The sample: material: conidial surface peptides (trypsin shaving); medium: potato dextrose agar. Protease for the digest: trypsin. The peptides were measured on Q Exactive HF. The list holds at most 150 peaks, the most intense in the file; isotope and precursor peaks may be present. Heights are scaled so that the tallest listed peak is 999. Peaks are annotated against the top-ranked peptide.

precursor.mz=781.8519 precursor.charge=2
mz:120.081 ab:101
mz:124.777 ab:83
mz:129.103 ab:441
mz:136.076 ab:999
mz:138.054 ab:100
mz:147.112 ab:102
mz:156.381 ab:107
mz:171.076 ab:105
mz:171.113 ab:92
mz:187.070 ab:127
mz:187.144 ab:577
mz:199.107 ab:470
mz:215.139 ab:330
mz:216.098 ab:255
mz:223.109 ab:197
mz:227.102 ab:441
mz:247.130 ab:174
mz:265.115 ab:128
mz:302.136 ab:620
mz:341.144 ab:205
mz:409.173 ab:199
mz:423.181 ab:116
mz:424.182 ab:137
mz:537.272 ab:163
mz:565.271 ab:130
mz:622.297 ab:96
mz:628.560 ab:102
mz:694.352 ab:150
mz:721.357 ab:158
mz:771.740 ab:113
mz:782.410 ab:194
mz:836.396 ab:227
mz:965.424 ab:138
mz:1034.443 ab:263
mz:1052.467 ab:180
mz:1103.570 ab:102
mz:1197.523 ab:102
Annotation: 247.130 y2+; 187.070 b2+; 565.271 b5+; 622.297 b6+; 721.357 b7+; 836.396 b8+; 965.424 b9+; 1052.467 b10+; 1034.443 b10-H2O+; 1197.523 b11-H2O+; 136.076 imm Y
Proposed sequence: ADLQHGVDESYTLD (near certain, 99%)
Modified residues: none
Molecular formula: C66H99N17O27
Monoisotopic mass: 1561.6896 Da
Mass error: -0.2 ppm
Bond coverage: 8 of 13
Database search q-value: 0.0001
Cleavage: one end was not made by the enzyme
Order not shown by the fragments: A1-D2, L3-H5, Y11-T12, L13-D14